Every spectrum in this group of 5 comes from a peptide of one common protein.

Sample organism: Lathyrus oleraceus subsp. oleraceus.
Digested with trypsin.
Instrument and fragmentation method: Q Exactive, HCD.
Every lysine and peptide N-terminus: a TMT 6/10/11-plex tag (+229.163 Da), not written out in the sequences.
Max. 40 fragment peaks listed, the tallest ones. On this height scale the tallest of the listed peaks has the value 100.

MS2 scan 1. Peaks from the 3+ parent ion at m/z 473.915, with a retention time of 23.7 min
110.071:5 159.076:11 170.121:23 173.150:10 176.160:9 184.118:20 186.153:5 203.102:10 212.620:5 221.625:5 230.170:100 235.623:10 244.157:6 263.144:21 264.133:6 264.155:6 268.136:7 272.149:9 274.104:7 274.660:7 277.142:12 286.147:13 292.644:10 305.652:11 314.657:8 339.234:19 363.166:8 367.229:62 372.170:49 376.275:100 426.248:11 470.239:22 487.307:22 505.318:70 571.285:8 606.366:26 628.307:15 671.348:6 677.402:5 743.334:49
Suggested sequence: HCTGDATEK (secure)
Fragment annotation:
m/z 230.170: cleaved tag
m/z 376.275: y1
m/z 505.318: y2
m/z 367.229: b1
m/z 743.334: b5
m/z 372.170: b5^2+
m/z 606.366: y3
m/z 470.239: b2
m/z 487.307: y2-H2O
m/z 184.118: b1^2+
m/z 339.234: a1
m/z 628.307: b4
m/z 286.147: b3^2+
m/z 277.142: b3-H2O^2+
m/z 305.652: b4-H2O^2+
m/z 159.076: int. TG
m/z 235.623: b2^2+
m/z 571.285: b3
m/z 314.657: b4^2+
m/z 363.166: b5-H2O^2+
m/z 274.104: int. TGD
m/z 244.157: y2-H2O^2+
m/z 677.402: y4
m/z 110.071: immonium H

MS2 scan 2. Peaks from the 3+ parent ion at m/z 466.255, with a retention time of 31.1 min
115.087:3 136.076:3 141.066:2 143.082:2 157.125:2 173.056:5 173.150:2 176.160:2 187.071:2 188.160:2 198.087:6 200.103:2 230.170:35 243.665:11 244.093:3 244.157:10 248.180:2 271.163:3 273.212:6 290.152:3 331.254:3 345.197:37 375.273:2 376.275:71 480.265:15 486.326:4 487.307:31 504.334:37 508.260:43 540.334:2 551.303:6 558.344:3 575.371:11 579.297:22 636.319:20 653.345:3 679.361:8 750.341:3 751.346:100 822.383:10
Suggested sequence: DYAGDAAQK (secure)
Fragment annotation:
m/z 751.346: b5
m/z 376.275: y1
m/z 508.260: b2
m/z 345.197: b1
m/z 504.334: y2
m/z 230.170: cleaved tag
m/z 487.307: y2-NH3
m/z 579.297: b3
m/z 636.319: b4
m/z 480.265: a2
m/z 575.371: y3
m/z 244.157: y2-NH3^2+
m/z 822.383: b6
m/z 551.303: a3
m/z 173.056: int. GD
m/z 486.326: y2-H2O
m/z 558.344: y3-NH3
m/z 115.087: int. AA-CO
m/z 136.076: immonium Y
m/z 244.093: int. AGD
m/z 143.082: int. AA
m/z 187.071: int. DA
m/z 200.103: int. AQ

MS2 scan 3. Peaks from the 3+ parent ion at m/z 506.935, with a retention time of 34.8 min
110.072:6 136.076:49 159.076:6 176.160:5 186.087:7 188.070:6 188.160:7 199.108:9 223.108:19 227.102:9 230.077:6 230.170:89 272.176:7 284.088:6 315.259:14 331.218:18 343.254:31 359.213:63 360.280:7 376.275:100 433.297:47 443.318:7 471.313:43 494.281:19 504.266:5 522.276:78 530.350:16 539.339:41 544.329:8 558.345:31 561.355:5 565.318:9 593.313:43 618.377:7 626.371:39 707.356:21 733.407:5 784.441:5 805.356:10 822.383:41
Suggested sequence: EYANDASYK (secure)
Fragment annotation:
m/z 376.275: y1
m/z 230.170: cleaved tag
m/z 522.276: b2
m/z 359.213: b1
m/z 136.076: immonium Y
m/z 593.313: b3
m/z 822.383: b5
m/z 539.339: y2
m/z 626.371: y3
m/z 707.356: b4
m/z 494.281: a2
m/z 331.218: a1
m/z 805.356: b5-NH3
m/z 565.318: a3
m/z 186.087: int. AN
m/z 230.077: int. ND
m/z 159.076: int. AS
m/z 504.266: b2-H2O
Probably co-isolated: LQSPEDGQGK (3+, m/z 506.28): y2 433.297, b2 471.313, b3 558.345, y3 561.355, y4 618.377, y5 733.407, b5 784.441

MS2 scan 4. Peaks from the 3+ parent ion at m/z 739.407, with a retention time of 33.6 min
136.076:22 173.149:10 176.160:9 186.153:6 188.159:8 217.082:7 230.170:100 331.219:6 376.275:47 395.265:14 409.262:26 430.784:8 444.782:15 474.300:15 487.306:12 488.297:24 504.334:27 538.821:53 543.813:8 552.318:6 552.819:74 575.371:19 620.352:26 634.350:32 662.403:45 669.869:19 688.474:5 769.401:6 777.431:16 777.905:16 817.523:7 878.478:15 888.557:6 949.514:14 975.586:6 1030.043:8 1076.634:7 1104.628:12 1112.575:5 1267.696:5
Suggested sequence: TKEASEYATDSAQK (secure)
Fragment annotation:
m/z 230.170: cleaved tag
m/z 552.819: b6^2+
m/z 376.275: y1
m/z 662.403: y4
m/z 634.350: b7^2+
m/z 504.334: y2
m/z 409.262: b3^2+
m/z 488.297: b5^2+
m/z 136.076: immonium Y
m/z 575.371: y3
m/z 669.869: b8^2+
m/z 777.905: b10^2+
m/z 777.431: y5
m/z 444.782: b4^2+
m/z 878.478: y6
m/z 949.514: y7
m/z 487.306: y2-NH3
m/z 1104.628: b6
m/z 543.813: b6-H2O^2+
m/z 1076.634: a6
m/z 817.523: b3
m/z 217.082: int. SE
m/z 331.219: b1
m/z 888.557: b4
m/z 975.586: b5
m/z 1112.575: y8
m/z 688.474: b2
m/z 1267.696: b7

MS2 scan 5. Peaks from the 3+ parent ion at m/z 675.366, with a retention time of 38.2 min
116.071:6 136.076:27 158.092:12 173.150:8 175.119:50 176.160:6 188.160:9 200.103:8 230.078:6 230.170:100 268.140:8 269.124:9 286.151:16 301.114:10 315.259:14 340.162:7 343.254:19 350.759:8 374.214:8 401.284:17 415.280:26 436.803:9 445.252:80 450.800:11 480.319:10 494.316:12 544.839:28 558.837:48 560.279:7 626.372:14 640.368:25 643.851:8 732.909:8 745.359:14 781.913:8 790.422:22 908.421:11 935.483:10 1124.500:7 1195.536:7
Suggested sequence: IKEASEYANDAAQR (secure)
Fragment annotation:
m/z 230.170: cleaved tag
m/z 445.252: y4
m/z 175.119: y1
m/z 558.837: b6^2+
m/z 136.076: immonium Y
m/z 415.280: b3^2+
m/z 640.368: b7^2+
m/z 790.422: b10^2+
m/z 343.254: b1
m/z 286.151: y2-NH3
m/z 315.259: a1
m/z 745.359: y7
m/z 158.092: y1-NH3
m/z 494.316: b5^2+
m/z 908.421: y8
m/z 450.800: b4^2+
m/z 301.114: int. AND
m/z 374.214: y3
m/z 781.913: b10-NH3^2+
m/z 732.909: b9^2+
m/z 200.103: int. AQ
m/z 350.759: b2^2+
m/z 1195.536: y11
m/z 560.279: y5
m/z 1124.500: y10
m/z 230.078: int. ND

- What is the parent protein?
  Uncharacterized protein (KIW84_040763, A0A9D5AKI1, Pisum sativum).

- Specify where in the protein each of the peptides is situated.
  HCTGDATEK (155-163), DYAGDAAQK (361-369), EYANDASYK (383-391), IKEASEYANDAAQR (400-413), TKEASEYATDSAQK (414-427).

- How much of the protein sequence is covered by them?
  Coverage 12% (55/460 residues).